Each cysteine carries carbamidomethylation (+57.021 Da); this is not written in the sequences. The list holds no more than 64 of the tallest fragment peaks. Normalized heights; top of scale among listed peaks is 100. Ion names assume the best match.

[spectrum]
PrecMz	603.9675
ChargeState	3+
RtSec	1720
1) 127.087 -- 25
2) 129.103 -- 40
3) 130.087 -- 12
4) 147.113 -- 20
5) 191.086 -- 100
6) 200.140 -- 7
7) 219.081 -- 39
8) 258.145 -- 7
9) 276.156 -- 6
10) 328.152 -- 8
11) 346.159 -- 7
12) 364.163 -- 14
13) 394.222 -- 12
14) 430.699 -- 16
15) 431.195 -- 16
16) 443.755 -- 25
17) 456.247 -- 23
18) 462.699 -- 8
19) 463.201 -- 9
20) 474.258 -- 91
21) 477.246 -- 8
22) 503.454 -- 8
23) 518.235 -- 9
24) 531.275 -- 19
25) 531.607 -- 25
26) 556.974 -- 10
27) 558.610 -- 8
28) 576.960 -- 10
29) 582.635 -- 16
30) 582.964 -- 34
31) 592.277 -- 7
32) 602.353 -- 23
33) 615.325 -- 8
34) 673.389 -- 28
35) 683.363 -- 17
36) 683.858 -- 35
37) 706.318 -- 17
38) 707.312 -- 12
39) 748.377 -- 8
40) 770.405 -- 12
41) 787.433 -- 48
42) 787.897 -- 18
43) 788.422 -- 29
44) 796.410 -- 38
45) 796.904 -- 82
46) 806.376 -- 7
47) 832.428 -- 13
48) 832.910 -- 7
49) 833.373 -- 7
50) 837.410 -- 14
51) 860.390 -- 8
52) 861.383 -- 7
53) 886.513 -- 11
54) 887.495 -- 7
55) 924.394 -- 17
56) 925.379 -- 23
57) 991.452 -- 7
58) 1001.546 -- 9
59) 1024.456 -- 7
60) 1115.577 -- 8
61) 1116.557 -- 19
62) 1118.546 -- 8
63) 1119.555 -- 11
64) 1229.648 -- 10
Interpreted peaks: [(147.113, "y1 +K"), (276.156, "y2 +E"), (474.258, "y4 +PT"), (602.353, "y5 +K"), (673.389, "y6 +A"), (787.433, "y7 +N"), (394.222, "y7^2"), (886.513, "y8 +V"), (443.755, "y8^2"), (1115.577, "y10 +ND"), (683.363, "y12^2 +HL"), (796.410, "y14^2 +PE"), (531.275, "y14^3"), (219.081, "b2 +M[+15.9949]A"), (924.394, "b8"), (462.699, "b8^2"), (129.103, "y1-18"), (130.087, "y1-17"), (258.145, "y2-18"), (456.247, "y4-18"), (770.405, "y7-17"), (787.897, "y14-17^2"), (518.235, "b5-64"), (860.390, "b8-64"), (191.086, "a2"), (582.635, "parent-64^3"), (200.140, "internal-AK"), (328.152, "internal-PTE"), (364.163, "internal-PEH"), (477.246, "internal-PEHL"), (706.318, "internal-PEHLND"), (463.201, "b8^2+i"), (531.607, "y14^3+i"), (582.964, "parent-64^3+i")]
ID: M[+15.9949]APEHLNDVNAKPTEK (prob. 99%)
Mods: oxidation on M1 | Error: +4.4 ppm | Bonds covered: 10 of 15 | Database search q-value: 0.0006 | From protein: Receptor-interacting serine/threonine-protein kinase 1 (RIPK1, Q13546) | Residues: 193-208 | Organism: Homo sapiens | Precursor neutral mass: 1808.881 Da | Residues the ladder does not order: M1-A2, P3-E4, H5-L6, N7-D8, P13-T14

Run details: Sample: Homo sapiens. Recorded for this sample: strain: HEK293T; material: cells; genotype: overexpression of Flag-tagged human RIPK1; treatment: anti-Flag pull-down of Flag-RIPK1; extract: anti-Flag immunoprecipitate, in-gel tryptic digest. Peptides were produced with trypsin as the protease. Fragment spectra were generated by HCD and measured on Orbitrap Fusion.